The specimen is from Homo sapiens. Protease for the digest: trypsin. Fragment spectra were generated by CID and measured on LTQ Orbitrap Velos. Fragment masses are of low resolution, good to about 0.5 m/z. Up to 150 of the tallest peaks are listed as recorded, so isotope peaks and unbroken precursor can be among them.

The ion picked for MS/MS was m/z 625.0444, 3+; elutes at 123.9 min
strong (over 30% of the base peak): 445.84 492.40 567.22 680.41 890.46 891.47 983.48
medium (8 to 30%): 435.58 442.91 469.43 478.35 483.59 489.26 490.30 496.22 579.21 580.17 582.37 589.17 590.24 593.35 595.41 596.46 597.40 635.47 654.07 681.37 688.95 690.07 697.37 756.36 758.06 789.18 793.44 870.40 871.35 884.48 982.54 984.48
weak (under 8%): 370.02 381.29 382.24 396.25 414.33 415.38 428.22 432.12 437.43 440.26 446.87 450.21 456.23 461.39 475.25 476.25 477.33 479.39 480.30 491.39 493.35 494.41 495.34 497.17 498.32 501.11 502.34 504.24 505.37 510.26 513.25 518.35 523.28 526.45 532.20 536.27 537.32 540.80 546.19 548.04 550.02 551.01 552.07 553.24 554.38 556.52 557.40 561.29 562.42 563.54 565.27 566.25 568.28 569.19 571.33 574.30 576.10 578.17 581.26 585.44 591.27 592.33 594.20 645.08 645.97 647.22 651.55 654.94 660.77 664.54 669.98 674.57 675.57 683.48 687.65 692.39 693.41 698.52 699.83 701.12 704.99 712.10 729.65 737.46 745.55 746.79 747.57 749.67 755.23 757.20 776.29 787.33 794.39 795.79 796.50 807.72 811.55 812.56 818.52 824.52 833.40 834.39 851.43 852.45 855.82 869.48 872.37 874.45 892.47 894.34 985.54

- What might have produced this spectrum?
  * K[Label:2H(4)]EGGLGPLNIPLLADVTR[Label:13C(6)]	firm, 99%

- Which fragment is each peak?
    445.84 y8 2+
  489.26 b5
  492.40 b10 2+
  496.22 y4
  497.17 y4 isotope
  567.22 y5
  568.28 y5 isotope
  597.40 b12 2+
  654.07 b13 2+
  680.41 y6
  681.37 y6 isotope
  756.36 b8
  757.20 b8 isotope
  793.44 y7
  794.39 y7 isotope
  870.40 b9
  871.35 b9 isotope
  890.46 y8
  891.47 y8 isotope
  983.48 b10
  984.48 b10 isotope

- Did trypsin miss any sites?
  None present.

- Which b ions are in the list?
  b5, b8, b9, b10, b12 and b13.

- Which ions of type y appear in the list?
  y4, y5, y6, y7 and y8.

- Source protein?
  Peroxiredoxin-2 (PRDX2, P32119), residues 92 to 109.